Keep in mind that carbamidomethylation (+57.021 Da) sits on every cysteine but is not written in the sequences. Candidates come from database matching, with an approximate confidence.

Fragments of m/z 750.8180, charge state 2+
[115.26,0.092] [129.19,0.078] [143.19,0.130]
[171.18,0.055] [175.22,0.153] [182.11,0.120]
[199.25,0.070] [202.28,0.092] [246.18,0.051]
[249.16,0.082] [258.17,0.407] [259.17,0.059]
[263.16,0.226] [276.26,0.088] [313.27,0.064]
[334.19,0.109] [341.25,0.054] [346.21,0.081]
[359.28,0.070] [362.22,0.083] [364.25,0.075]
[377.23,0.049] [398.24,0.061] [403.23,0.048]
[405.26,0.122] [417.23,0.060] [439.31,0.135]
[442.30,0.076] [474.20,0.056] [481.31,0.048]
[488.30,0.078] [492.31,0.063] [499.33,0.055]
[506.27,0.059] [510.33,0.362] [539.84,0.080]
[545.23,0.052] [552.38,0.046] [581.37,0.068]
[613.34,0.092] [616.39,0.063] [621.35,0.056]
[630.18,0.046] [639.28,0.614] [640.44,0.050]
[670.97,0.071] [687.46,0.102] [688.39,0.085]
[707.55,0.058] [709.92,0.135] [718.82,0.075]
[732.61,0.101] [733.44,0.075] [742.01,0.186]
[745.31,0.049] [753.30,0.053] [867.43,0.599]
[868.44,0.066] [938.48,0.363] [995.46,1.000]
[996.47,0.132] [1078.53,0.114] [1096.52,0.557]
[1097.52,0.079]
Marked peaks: a2 115.26; b2 143.19; y1 175.22; b3 258.17; y2 276.26; a4 377.23; b4 405.26; b5-H2O 488.30; b5 506.27; b6-H2O 545.23; y11-H2O++ 613.34; precursor-H2O++ 742.01; y8 938.48; y9 995.46; y9 isotope 996.47; b11 1078.53; y10 1096.52; y10 isotope 1097.52
Peptide: AADM[Oxidation]TGSDIEAM[Oxidation]TR
Posterior probability: 0.99
PTMs: oxidation on M4 and oxidation on M12; Formula: C57H97N17O26S2; Calculated mass: 1499.6232 Da; Mass error: -1.2 ppm; Bond coverage: 8 of 13; Measured neutral mass: 1499.621 Da

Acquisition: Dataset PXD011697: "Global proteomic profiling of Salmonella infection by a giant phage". Sample conditions: organism: Salmonella enterica serovar Typhimurium; material: cells; medium: M9CA medium with glucose. The peptides come from proteins digested with trypsin. Measured on Orbitrap Fusion Lumos. Low-resolution MS/MS; allow 0.5 m/z on fragment masses.